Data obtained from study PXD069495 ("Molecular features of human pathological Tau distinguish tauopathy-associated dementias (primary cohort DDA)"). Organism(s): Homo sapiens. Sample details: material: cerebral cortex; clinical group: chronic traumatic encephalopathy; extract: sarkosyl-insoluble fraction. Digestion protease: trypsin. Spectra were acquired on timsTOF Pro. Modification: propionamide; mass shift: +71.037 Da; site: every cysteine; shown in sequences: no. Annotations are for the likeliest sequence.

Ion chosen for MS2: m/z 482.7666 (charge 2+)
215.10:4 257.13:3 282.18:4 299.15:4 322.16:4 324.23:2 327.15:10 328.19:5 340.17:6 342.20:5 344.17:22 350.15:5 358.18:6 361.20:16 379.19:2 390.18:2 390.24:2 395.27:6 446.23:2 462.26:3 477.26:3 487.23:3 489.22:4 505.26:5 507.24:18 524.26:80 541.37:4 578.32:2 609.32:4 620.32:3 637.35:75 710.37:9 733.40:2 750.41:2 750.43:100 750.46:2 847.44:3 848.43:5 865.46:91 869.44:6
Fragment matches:
- b2, 215.10
- int YW-CO, 322.16
- b3, 328.19
- int DLL, 342.20
- y2-NH3, 344.17
- int YW, 350.15
- y2, 361.20
- y3-NH3, 507.24
- y3, 524.26
- y4-NH3, 620.32
- y4, 637.35
- y5-NH3, 733.40
- y5, 750.43
- y6-H2O, 847.44
- y6-NH3, 848.43
- y6, 865.46
First choice: VDLLYWR (confident)
PTMs: none; Elemental formula: C47H69N11O11; Monoisotopic mass: 963.5178 Da; Share of listed intensity explained: 82%; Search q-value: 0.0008; Protein match: Reticulon-4 (RTN4, Q9NQC3); Species: Homo sapiens; Observed mass: 963.519 Da; Termini: one end was not made by the enzyme; Order not fixed by the main ion series: W6-R7